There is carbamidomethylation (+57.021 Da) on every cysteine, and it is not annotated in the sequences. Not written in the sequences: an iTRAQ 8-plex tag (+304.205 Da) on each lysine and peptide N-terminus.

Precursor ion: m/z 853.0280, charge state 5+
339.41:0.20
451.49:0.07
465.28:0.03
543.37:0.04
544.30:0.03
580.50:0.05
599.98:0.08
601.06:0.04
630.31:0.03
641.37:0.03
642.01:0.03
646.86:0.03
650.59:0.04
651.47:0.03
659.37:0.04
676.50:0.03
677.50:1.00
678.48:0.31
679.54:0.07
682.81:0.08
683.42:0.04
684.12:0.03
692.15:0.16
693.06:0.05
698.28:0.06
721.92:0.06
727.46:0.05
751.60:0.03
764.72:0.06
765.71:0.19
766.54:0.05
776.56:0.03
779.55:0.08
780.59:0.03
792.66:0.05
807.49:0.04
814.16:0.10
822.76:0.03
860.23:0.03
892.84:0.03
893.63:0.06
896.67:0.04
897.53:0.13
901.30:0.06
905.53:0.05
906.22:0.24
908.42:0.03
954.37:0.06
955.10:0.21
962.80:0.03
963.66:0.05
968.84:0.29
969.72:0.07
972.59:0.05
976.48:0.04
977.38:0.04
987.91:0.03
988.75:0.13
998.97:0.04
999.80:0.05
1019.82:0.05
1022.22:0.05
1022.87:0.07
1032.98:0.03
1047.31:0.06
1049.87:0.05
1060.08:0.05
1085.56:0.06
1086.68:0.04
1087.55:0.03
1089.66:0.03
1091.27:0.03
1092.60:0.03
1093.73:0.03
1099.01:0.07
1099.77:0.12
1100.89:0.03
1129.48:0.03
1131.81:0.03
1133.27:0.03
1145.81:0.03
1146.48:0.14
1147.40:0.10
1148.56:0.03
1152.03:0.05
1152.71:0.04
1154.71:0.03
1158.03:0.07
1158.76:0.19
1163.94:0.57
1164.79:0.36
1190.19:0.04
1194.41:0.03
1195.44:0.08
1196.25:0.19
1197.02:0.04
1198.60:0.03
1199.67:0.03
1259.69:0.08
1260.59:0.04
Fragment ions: 580.50 = y2 | 677.50 = y3 | 339.41 = y3²⁺ | 976.48 = y6 | 968.84 = y14²⁺ | 1146.48 = y27³⁺ | 465.28 = b1 | 1085.56 = b7 | 1198.60 = b8 | 599.98 = b8²⁺ | 1163.94 = b18²⁺ | 678.48 = y3 iso1 | 1086.68 = b7 iso1
Peptide call: CSEGSFLLTTFPRPVTVEPM(ox)DQLDDEEGLPEK
P(correct): 0.99
Other possibilities: none in contention
Modified residues: oxidation on M20; Molecular formula: C172[13C]14H294N44[15N]2O63S2; Theoretical neutral mass: 4260.1068 Da; Share of listed intensity explained: 35%; Backbone bonds with an ion: 8 of 31; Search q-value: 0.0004

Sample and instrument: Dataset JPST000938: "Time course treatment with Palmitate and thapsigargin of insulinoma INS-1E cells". Biological source: Rattus rattus. The sample: material: INS-1E insulinoma cells; strain: INS-1E. Proteins were subjected to digestion with trypsin. The measurements used LTQ Orbitrap Velos as the mass spectrometer and CID for fragmentation. Fragment tolerance: 0.5 m/z.